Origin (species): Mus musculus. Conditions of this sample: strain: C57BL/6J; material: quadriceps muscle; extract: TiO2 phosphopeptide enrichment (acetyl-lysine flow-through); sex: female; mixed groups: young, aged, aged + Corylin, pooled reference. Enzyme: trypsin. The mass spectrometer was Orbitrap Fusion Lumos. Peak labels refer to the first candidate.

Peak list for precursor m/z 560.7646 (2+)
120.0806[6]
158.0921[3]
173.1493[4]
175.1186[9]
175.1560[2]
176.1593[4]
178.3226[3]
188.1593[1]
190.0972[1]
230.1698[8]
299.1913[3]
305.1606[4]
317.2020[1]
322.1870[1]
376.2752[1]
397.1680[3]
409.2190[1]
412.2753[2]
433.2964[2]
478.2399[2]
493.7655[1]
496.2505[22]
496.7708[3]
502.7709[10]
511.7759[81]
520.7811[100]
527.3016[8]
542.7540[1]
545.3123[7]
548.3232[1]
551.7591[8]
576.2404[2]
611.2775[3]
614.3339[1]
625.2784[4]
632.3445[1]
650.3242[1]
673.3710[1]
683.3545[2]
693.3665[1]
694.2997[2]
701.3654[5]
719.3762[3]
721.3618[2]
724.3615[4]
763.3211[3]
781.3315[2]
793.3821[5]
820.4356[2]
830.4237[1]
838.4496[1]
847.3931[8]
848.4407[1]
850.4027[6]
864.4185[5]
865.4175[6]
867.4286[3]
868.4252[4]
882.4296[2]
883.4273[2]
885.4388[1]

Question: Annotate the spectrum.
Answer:
y1 175.1186
y2 322.1870
y3 409.2190
y4 496.2505
y5 611.2775
y6 724.3615
b1 397.1680
b3 625.2784
y1-17 158.0921
y2-17 305.1606
y4-18 478.2399
b2-98 412.2753
b3-98 527.3016
b4-98 614.3339
b4-18 694.2997
b5-98 701.3654
b5-18 781.3315
b6-98 848.4407
parent-98(2+) 511.7759
parent-18(2+) 551.7591
immonium F 120.0806
tag ion 230.1698

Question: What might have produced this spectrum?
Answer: (+229.16)-S(+79.97)IDSSFR
Match confidence: 99%
Alternatives: none